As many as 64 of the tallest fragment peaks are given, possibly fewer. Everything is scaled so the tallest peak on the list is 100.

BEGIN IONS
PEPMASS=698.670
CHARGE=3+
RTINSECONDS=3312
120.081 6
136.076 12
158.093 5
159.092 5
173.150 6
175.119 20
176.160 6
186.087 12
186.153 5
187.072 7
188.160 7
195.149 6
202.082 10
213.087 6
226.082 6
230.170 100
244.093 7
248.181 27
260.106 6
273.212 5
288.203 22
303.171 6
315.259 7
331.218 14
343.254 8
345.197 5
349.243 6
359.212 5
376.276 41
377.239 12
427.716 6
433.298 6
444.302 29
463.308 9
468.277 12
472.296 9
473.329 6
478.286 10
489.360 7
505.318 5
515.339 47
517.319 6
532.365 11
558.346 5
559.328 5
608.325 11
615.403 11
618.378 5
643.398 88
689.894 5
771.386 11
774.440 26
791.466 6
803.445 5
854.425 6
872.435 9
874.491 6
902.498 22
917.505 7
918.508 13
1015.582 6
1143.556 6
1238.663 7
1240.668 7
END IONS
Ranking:
#1 [+229.1629]-TLAQMQLNEETSNSNQG: very likely, 90%
Calculated monoisotopic mass: 2092.9898 Da
Share of listed intensity explained: 44%
Cleavages seen: 7 of 16
Protein's organism: Drosophila melanogaster
Precursor neutral mass: 2092.988 Da
Order taken from the database: N8-G17
What each peak is: 230.17 whole tag, 643.40 b4, 515.34 b3, 444.30 b2, 774.44 b5, 902.50 b6, 331.22 b1, 186.09 y2-H2O, 615.40 a4, 187.07 y2-NH3, 1015.58 b7

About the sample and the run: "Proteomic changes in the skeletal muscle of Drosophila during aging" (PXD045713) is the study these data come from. Biological source: Drosophila melanogaster. Conditions of this sample: run type: fraction series; strain: w1118; material: thorax (skeletal muscle), male; mixed conditions: age 1 week and 8 weeks; fraction: 15. Protease: trypsin. MS instrument: Orbitrap Fusion | fragmentation: HCD.